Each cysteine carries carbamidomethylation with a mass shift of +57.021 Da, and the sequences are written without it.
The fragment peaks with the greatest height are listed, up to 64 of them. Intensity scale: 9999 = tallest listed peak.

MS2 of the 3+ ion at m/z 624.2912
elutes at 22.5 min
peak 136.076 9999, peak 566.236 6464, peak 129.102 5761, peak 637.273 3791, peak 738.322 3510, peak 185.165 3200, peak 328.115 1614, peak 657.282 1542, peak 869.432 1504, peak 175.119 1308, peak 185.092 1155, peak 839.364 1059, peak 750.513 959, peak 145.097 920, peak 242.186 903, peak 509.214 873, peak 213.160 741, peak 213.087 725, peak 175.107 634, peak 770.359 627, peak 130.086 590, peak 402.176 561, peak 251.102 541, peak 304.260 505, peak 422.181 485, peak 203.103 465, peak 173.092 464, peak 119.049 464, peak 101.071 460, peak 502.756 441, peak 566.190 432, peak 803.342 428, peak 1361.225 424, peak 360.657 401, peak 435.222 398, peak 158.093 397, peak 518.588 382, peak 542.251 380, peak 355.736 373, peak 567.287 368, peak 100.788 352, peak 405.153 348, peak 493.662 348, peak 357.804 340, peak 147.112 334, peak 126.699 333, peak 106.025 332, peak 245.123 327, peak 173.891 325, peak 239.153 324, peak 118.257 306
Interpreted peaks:
175.119  y1 +R
422.181  y3 +CS
509.214  y4 +S
566.236  y5 +G
637.273  y6 +A
738.322  y7 +T
839.364  y8 +T
213.160  b2 +VL
869.432  b9
435.222  b9²⁺
158.093  y1-NH3
245.123  y2-NH3
405.153  y3-NH3
360.657  y7-H2O²⁺
185.165  a2
145.097  int(TA-CO)
173.092  int(TA)
175.107  int(TT-CO)
185.092  int(SP)
203.103  int(TT)
213.087  int(PD)
242.186  int(LK)
328.115  int(PDD)
136.076  Imm-Y
Plausible peptides:
1. VLKGGSPDDYTTAGSCSR [confident]
Theoretical neutral mass: 1869.8527 Da; Intensity explained: 70%; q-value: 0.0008; Precursor neutral mass: 1869.852 Da; Stretches of unproven order: V1-L2, K3-D9, C16-S17

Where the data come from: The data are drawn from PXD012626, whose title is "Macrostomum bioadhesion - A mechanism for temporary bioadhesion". Derived from Macrostomum lignano. Sample conditions: strain: DV1. Proteolysis was carried out with trypsin. Instrument: Q Exactive; fragmentation: HCD.